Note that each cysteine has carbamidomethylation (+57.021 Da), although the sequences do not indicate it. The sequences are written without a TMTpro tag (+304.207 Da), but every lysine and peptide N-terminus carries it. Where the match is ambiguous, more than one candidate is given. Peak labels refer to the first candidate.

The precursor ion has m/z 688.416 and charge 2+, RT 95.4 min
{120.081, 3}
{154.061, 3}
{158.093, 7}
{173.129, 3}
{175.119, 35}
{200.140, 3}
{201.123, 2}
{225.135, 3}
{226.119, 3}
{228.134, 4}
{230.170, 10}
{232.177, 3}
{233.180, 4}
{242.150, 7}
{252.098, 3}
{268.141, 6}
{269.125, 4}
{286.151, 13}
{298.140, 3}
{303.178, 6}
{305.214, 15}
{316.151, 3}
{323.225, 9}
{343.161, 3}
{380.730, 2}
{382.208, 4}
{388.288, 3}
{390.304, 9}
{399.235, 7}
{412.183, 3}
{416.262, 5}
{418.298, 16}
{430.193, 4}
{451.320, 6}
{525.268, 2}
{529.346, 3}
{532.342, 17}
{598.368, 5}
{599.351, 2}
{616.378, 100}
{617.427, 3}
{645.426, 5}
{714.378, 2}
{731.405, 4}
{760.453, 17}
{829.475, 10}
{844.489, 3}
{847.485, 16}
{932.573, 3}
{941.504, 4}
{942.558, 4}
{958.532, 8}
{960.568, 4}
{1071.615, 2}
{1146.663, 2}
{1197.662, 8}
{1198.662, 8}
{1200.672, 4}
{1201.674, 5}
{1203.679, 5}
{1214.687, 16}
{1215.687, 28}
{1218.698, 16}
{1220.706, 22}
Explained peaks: y1 175.119, y2 303.178, y3 416.262, y4 529.346, y5 616.378, y6 731.405, y7 844.489, y8 958.532, b1 418.298, b2 532.342, b3 645.426, b4 760.453, b5 847.485, b6 960.568, y1-17 158.093, y2-17 286.151, y3-17 399.235, y5-18 598.368, y5-17 599.351, y6-17 714.378, y8-17 941.504, b5-18 829.475, b6-18 942.558, a1 390.304, a3 617.427, a6 932.573, SI-28 internal 173.129, NI-28 internal 200.140, SI internal 201.123, NI internal 228.134, IQ internal 242.150, IDS-18 internal 298.140, IDS internal 316.151, NID internal 343.161, NIDS internal 430.193, intact tag 305.214
Likeliest peptide: LNIDSIIQR
Reliability: 99%
Other candidates: none found
PTMs: only the fixed ones; Chemical formula: C54[13C]7H107N15[15N]2O18; Calculated monoisotopic mass: 1374.8156 Da; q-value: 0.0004; Protein match: Serine/threonine-protein phosphatase PP1-gamma catalytic subunit (Ppp1cc, P63087); Order not fixed by the main ion series: none

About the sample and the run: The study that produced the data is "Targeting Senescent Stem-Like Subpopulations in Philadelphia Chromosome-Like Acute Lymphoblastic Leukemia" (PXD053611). The sample originates from Mus musculus. Conditions of this sample: run type: fraction series; material: leukemia cells from xenograft; health: CRLF2-rearranged Ph-like B-cell acute lymphoblastic leukemia; treatment: ruxolitinib in vivo; extract: TiO2 phosphopeptide enrichment; mixed channels: ruxolitinib 0, 3, 7, 28, 56 days in two xenograft models; fraction: 19. Enzyme used for proteolysis: trypsin. Peptides were fragmented with HCD and the spectra were recorded on Q Exactive HF.